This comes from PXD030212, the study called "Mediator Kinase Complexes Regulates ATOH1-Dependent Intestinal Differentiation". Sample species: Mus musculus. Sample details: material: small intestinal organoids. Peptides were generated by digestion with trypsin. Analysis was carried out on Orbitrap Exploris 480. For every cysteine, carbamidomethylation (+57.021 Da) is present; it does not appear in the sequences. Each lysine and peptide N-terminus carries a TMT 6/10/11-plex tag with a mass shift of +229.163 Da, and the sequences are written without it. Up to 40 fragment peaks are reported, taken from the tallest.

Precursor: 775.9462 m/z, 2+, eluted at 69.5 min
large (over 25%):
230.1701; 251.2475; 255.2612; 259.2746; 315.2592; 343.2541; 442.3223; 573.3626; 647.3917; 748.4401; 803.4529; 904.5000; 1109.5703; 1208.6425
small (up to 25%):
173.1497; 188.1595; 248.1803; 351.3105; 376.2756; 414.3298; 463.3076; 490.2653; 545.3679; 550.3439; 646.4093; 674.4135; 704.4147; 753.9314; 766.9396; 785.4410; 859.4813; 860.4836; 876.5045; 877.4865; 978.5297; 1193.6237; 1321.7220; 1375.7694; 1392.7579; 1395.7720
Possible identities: {"IVMTQ(+0.98)TPSSK": "99%"}
Modified residues: deamidation on Q5
Precursor error: -0.8 ppm
Matched intensity: 62%
Backbone bonds with an ion: 9 of 9
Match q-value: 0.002
Residues the ladder does not order: none
Fragment assignments: 376.2756 y1 | 463.3076 y2 | 550.3439 y3 | 647.3917 y4 | 748.4401 y5 | 877.4865 y6 | 978.5297 y7 | 1109.5703 y8 | 1208.6425 y9 | 343.2541 b1 | 442.3223 b2 | 573.3626 b3 | 674.4135 b4 | 803.4529 b5 | 904.5000 b6 | 785.4410 b5-H2O | 315.2592 a1 | 414.3298 a2 | 545.3679 a3 | 876.5045 a6 | 766.9396 prec-H2O^2 | 230.1701 tag ion